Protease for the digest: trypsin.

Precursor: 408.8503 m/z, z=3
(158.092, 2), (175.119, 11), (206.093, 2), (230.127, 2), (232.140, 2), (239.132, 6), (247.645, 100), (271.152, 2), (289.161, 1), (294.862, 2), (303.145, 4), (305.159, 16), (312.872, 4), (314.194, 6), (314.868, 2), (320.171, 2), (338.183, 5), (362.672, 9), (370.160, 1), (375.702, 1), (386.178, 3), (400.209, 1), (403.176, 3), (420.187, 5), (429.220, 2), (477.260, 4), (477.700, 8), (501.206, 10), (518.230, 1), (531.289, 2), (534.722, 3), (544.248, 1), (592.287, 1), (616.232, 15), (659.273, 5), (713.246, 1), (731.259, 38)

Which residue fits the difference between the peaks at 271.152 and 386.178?
The separation is 115.026, consistent with aspartate (D) at residue mass 115.027.

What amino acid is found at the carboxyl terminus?
Arginine, written R.

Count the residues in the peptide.
The peptide has 10 residues.

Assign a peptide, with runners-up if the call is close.
* GGRDDDDYRR (99%)

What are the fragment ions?
y1-NH3 at 158.09, y1 at 175.12, y3-NH3(2+) at 239.13, y3(2+) at 247.65, b3 at 271.15, y4(2+) at 305.16, y2-NH3 at 314.19, internal YR at 320.17, y5(2+) at 362.67, b4 at 386.18, p-NH3(3+) at 403.18, y6(2+) at 420.19, y3-NH3 at 477.26, y7(2+) at 477.70, b5 at 501.21, y4-NH3 at 592.29, b6 at 616.23, b7-H2O at 713.25, b7 at 731.26

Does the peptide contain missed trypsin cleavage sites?
n = 2; after R3 and R9.

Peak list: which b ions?
b3, b4, b5, b6 and b7.

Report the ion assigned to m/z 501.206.
Ion: b5. m/z: 501.206. Corresponds to the first 5 residues (GGRDD), charge 1+.

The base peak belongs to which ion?
Identity of m/z 247.645: y3(2+) - the last 3 residues (YRR), charge 2+.